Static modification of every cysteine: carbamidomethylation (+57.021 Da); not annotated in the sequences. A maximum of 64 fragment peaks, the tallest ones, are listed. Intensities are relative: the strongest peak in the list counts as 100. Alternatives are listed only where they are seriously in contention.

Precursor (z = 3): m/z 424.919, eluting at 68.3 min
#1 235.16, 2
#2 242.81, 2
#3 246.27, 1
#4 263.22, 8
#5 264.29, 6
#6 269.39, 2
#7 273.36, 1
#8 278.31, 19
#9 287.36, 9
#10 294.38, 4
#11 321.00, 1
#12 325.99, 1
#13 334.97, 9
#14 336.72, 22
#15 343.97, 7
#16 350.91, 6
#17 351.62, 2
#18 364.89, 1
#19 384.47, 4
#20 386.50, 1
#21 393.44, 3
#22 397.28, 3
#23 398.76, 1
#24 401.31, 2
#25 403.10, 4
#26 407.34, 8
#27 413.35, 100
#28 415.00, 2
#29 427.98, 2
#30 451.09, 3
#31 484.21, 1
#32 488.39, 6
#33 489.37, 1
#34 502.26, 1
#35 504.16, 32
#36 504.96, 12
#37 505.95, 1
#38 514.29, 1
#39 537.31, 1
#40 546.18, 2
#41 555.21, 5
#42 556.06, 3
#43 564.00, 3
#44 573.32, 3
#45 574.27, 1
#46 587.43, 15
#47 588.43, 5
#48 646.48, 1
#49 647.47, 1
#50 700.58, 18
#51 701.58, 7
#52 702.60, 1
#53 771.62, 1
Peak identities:
278.31 → b5-H2O^2 or y5-NH3^2
350.91 → y6^2
401.31 → y7^2
451.09 → b8^2
573.32 → b5
574.27 → b5 iso1
700.58 → y6
Leading candidate: QETLTKAQILK
Chance of being right: 0.60
Lower-ranked matches: something unlisted (confidence 0.40)
Neutral mass: 1271.735 Da

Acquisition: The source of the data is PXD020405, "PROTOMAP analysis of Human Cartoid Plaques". Biological source: Homo sapiens. Experimental condition: material: carotid atherosclerotic plaque tissue; clinical group: carotid atherosclerosis; method: SDS-PAGE in-gel tryptic digest, label-free LC-MS/MS; fraction: gel band 8. Protein cleavage by trypsin. Fragmentation technique: CID. Expect fragment mass errors of up to 0.5 m/z.